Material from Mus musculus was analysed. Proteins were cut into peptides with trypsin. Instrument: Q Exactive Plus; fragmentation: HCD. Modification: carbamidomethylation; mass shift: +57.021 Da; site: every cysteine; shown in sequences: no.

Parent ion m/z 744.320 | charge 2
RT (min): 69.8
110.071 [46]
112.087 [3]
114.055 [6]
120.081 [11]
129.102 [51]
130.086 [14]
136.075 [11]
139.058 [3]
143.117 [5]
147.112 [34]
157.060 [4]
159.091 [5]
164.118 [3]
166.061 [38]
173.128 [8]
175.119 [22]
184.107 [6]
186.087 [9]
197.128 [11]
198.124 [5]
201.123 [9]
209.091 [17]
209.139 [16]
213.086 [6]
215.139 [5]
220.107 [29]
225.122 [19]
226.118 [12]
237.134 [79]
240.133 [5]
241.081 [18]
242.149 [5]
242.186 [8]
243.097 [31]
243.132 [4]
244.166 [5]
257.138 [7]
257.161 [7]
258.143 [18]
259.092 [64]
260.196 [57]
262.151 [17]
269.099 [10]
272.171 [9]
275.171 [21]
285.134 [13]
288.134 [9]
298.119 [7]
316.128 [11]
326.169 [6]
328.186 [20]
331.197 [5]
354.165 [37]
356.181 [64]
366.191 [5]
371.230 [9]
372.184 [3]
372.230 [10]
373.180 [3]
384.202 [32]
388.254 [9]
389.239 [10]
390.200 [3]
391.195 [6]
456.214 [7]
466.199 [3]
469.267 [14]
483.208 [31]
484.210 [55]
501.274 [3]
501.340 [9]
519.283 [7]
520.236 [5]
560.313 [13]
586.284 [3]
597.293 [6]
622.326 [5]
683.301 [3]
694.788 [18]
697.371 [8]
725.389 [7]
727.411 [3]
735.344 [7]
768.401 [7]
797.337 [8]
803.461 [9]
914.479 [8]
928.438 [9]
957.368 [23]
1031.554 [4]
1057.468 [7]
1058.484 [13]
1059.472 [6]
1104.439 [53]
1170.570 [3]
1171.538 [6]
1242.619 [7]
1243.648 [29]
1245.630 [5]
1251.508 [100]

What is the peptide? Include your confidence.
VHFFCNYEESR (99%)

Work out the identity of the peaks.
  175.119 y1
  262.151 y2
  391.195 y3
  520.236 y4
  683.301 y5
  797.337 y6
  957.368 y7
  1104.439 y8
  1251.508 y9
  694.788 y10^2
  237.134 b2
  384.202 b3
  373.180 y3-H2O
  366.191 b3-H2O
  209.139 a2
  110.071 H immonium
  112.087 R-NH3 immonium
  120.081 F immonium
  136.075 Y immonium

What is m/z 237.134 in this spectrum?
At m/z 237.134: b2, corresponding to the first 2 residues (VH), charge 1+.

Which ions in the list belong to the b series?
b2 and b3.

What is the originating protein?
4-aminobutyrate aminotransferase, mitochondrial (Abat, P61922), residues 71 to 81.